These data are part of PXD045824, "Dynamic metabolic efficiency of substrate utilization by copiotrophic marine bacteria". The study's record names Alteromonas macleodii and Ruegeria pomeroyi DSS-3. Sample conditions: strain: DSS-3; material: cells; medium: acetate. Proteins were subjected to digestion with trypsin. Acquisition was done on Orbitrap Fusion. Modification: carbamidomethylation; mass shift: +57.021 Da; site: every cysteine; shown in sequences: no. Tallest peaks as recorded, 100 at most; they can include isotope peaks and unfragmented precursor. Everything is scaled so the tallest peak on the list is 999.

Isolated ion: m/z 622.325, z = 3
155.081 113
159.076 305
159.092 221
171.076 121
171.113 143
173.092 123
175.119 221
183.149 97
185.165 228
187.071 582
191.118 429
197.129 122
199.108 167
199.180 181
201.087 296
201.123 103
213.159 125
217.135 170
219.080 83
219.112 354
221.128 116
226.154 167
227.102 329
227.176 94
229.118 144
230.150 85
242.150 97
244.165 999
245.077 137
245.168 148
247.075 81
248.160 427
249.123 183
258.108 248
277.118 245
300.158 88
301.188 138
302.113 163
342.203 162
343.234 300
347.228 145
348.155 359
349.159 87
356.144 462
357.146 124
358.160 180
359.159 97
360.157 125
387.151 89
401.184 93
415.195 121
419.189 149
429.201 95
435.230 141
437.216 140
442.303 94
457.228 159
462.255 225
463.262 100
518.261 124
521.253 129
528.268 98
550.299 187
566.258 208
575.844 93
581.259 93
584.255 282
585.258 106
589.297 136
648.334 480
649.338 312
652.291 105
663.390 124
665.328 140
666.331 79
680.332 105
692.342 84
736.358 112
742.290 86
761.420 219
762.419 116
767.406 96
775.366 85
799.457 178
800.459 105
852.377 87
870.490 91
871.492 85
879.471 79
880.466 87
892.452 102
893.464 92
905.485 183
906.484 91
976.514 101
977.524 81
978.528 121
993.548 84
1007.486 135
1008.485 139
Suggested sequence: FAFEAVAASTADEIVVPK (99%)
Mods: none
Protein match: Twin-arginine translocation pathway signal sequence domain protein (SPO1860, Q5LSA8)
Residues: 67-84
Neutral mass: 1863.953 Da
Stretches of unproven order: F1-A2, F3-A5, A8-T10, D12-I14, P17-K18
Ion assignments: 244.165 [y2], 343.234 [y3], 442.303 [y4], 799.457 [y7], 870.490 [y8], 219.112 [b2], 566.258 [b5], 665.328 [b6], 736.358 [b7], 226.154 [y2-H2O], 191.118 [a2], 245.168 [y2 iso1], 666.331 [b6 iso1], 800.459 [y7 iso1], 871.492 [y8 iso1]
Another precursor seems to contribute: GEAEPEEIDMLWDVTK (3+), giving 187.071 [b2], 248.160 [y2], 258.108 [b3], 347.228 [y3], 387.151 [b4], 462.255 [y4], 648.334 [y5], 742.290 [b7], 761.420 [y6], 892.452 [y7], 1007.486 [y8]